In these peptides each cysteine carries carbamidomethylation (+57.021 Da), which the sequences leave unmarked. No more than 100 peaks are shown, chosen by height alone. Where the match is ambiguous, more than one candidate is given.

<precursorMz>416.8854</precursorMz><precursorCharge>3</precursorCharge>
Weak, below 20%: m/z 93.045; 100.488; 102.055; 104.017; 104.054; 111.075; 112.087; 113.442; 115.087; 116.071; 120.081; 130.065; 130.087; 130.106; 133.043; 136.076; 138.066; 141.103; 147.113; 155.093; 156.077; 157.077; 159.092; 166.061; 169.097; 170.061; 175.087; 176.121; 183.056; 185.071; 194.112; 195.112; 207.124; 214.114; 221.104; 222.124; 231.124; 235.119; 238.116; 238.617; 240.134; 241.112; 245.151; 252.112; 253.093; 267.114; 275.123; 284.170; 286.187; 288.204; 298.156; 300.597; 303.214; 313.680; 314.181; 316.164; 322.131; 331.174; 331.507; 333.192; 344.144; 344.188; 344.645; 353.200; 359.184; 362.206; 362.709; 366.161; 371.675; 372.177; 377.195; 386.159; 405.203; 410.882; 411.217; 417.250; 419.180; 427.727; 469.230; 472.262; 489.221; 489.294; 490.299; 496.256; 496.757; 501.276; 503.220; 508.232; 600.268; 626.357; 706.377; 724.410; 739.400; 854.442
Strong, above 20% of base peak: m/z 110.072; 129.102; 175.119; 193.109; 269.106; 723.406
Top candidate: EKHMPHWKR (prob. 99%)
PTMs: none | Backbone bonds with an ion: 7 of 8 | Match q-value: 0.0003 | Observed mass: 1247.634 Da | Order not shown by the fragments: E1-K2
Interpreted peaks: a1 102.055 | imm(M) 104.054 | imm(H) 110.072 | imm(H) isotope 111.075 | imm(R-NH3) 112.087 | imm(W) 159.092 | y1 175.119 | y1 isotope 176.121 | PH-CO internal 207.124 | PH internal 235.119 | b2-H2O 240.134 | HM-CO internal 241.112 | y3(2+) 245.151 | HM internal 269.106 | y2-NH3 286.187 | y2 303.214 | y4(2+) 313.680 | y4(2+) isotope 314.181 | y7(3+) 331.174 | y7(3+) isotope 331.507 | y5(2+) 362.206 | y5(2+) isotope 362.709 | HMP internal 366.161 | b6-H2O(2+) 371.675 | b6-H2O(2+) isotope 372.177 | b3-H2O 377.195 | prec-H2O(3+) 410.882 | prec-H2O(3+) isotope 411.217 | y6(2+) 427.727 | y3-NH3 472.262 | y3 489.294 | y3 isotope 490.299 | y7(2+) 496.256 | y7(2+) isotope 496.757 | HMPH internal 503.220 | b4-H2O 508.232 | y4 626.357 | y5-NH3 706.377 | y5 723.406 | y5 isotope 724.410 | y6 854.442

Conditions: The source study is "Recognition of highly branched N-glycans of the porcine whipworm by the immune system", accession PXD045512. Species: Trichuris suis. Proteins were proteolysed with trypsin. Instrument | Q Exactive.